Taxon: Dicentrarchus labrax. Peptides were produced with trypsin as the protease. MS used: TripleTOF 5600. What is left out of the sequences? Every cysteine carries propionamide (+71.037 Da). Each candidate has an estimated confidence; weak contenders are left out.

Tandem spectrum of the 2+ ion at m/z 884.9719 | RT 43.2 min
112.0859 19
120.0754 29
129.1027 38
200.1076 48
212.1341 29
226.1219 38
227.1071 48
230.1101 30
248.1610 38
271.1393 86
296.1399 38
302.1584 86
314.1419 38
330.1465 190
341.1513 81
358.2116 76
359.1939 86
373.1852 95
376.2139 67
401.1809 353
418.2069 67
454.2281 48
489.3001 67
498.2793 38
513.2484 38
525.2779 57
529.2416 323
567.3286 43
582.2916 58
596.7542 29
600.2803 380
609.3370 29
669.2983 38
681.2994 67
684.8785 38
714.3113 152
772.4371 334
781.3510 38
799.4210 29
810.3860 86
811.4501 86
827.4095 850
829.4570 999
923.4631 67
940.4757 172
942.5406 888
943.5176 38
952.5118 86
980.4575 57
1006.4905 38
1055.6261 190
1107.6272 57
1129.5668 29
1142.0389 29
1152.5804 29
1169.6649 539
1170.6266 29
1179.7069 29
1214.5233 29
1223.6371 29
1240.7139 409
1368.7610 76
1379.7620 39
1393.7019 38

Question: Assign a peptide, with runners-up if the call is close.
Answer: [Gln->pyro-Glu]-QFAAQANIIGPWIQTK
Estimated confidence: 0.99

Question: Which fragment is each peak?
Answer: 829.4570 -> y7, 942.5406 -> y8, 827.4095 -> b8, 1169.6649 -> y10, 1240.7139 -> y11, 600.2803 -> b6, 401.1809 -> b4, 772.4371 -> y6, 529.2416 -> b5, 1055.6261 -> y9, 330.1465 -> b3, 940.4757 -> b9, 714.3113 -> b7, 373.1852 -> a4, 271.1393 -> int. AAQ, 359.1939 -> y3-NH3, 810.3860 -> b8-NH3, 811.4501 -> y7-H2O, 358.2116 -> y3-H2O, 1368.7610 -> y12, 376.2139 -> y3, 418.2069 -> int. FAAQ, 489.3001 -> y4, 923.4631 -> b9-NH3, 525.2779 -> int. PWIQ, 129.1027 -> y1-H2O, 248.1610 -> y2, 684.8785 -> y12++, 1393.7019 -> b13